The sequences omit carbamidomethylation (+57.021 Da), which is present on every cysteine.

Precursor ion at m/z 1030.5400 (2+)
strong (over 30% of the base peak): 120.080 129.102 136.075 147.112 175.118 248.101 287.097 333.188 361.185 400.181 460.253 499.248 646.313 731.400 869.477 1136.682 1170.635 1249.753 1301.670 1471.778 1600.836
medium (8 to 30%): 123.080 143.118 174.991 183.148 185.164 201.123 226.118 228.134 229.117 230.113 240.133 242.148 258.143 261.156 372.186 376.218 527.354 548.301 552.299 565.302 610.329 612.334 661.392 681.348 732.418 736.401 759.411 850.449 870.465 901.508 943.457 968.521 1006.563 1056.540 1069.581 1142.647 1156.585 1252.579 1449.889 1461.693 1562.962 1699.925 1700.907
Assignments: 147.112: y1 +K, 376.218: y3 +TQ, 548.301: y5 +TA, 661.392: y6 +I, 732.418: y7 +A, 869.477: y8 +H, 1069.581: y10 +TV, 1170.635: y11 +T, 1301.670: y12 +M, 1471.778: y14 +GL, 736.401: y14 2+, 1600.836: y15 +E, 1699.925: y16 +V, 850.449: y16 2+, 248.101: b2 +[Carbamyl]-FG, 361.185: b3 +I, 460.253: b4 +V, 646.313: b6 +EG, 759.411: b7 +L, 129.102: y1-H2O, 258.143: y2-NH3, 333.188: a3, 731.400: a7, 201.123: int TV, 229.117: int VE, 230.113: int TQ, 120.080: immonium F
Candidate: [Carbamyl]-FGIVEGLMTTVHAITATQK
Probability: 99%
Monoisotopic mass: 2059.0772 Da
Mass error: -5.7 ppm
Intensity explained: 52%
Bond coverage: 14 of 18
Protein match: Glyceraldehyde-3-phosphate dehydrogenase (GAPDH, P04406)
Location: 168-186
Taxon: Homo sapiens
Precursor neutral mass: 2059.065 Da
Residues whose order the peaks leave open: F1-G2, T10-V11, T15-A16, T17-Q18

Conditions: Organism: Homo sapiens. For these spectra the fragmentation method was HCD.